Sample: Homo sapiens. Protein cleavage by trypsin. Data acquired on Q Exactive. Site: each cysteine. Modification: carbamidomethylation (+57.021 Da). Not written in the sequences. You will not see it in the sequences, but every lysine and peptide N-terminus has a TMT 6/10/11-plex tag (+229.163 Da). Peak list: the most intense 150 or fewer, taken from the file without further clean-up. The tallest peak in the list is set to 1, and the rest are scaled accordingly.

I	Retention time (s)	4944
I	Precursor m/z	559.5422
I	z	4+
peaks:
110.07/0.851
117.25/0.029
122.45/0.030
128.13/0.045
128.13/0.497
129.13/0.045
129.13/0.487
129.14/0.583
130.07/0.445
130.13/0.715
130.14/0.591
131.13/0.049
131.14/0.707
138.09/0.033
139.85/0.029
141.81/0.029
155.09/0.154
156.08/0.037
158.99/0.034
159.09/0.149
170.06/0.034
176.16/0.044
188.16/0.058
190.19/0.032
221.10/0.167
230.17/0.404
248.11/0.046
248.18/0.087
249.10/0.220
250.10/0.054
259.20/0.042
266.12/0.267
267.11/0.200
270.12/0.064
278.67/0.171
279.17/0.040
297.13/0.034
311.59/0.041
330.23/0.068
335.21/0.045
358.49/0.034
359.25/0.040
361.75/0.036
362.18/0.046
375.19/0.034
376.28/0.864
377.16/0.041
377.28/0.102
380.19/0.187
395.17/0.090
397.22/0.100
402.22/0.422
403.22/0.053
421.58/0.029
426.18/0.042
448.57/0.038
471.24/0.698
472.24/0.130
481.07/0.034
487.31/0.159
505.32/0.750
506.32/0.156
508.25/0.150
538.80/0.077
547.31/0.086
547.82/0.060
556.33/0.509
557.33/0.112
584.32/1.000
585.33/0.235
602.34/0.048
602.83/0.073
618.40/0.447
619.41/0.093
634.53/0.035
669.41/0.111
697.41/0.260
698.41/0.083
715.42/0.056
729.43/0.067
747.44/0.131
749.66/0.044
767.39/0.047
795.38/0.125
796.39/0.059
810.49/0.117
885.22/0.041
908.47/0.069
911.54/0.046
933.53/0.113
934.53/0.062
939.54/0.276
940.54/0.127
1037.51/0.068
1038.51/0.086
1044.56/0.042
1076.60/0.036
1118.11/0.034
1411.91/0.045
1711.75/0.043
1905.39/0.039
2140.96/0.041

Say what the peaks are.
376.28 is y1, 505.32 is y2, 618.40 is y3, 747.44 is y4, 933.53 is y5, 402.22 is b2, 795.38 is b5, 908.47 is b6, 1037.51 is b7, 359.25 is y1-NH3, 487.31 is y2-H2O, 729.43 is y4-H2O, 1044.56 is y6-NH3, 471.24 is b3-H3PO4, 584.32 is b4-H3PO4, 697.41 is b5-H3PO4, 810.49 is b6-H3PO4, 939.54 is b7-H3PO4, 1076.60 is b8-H3PO4, 538.80 is b8-H3PO4(2+), 602.83 is b9-H3PO4(2+), 259.20 is a1, 767.39 is a5, 249.10 is internal EH-H2O, 266.12 is internal HQ, 267.11 is internal EH, 362.18 is internal LEH-H2O, 377.16 is internal EHQ-H2O, 380.19 is internal LEH, 395.17 is internal EHQ, 508.25 is internal LEHQ, 110.07 is imm(H), 159.09 is imm(W), 230.17 is intact tag, 128.13 is reporter, 128.13 is reporter, 129.13 is reporter, 129.13 is reporter, 129.14 is reporter, 130.13 is reporter, 130.14 is reporter, 131.13 is reporter, 131.14 is reporter, 250.10 is internal EH-H2O M+1, 377.28 is y1 M+1, 403.22 is b2 M+1, 472.24 is b3-H3PO4 M+1, 506.32 is y2 M+1, 585.33 is b4-H3PO4 M+1, 619.41 is y3 M+1, 698.41 is b5-H3PO4 M+1, 796.39 is b5 M+1, 934.53 is y5 M+1, 940.54 is b7-H3PO4 M+1, 1038.51 is b7 M+1

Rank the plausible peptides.
GDS[Phospho]LILEHQWELEK, probability 99%

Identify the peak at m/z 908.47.
The peak at m/z 908.47 comes from b6, that is, the first 6 residues (GDSLIL), charge 1+.

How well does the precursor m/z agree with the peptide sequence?
Error in ppm: +0.3 (calculated m/z 559.5420).

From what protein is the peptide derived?
Kinesin-like protein KIF1B (KIF1B, O60333), residues 1485 to 1498.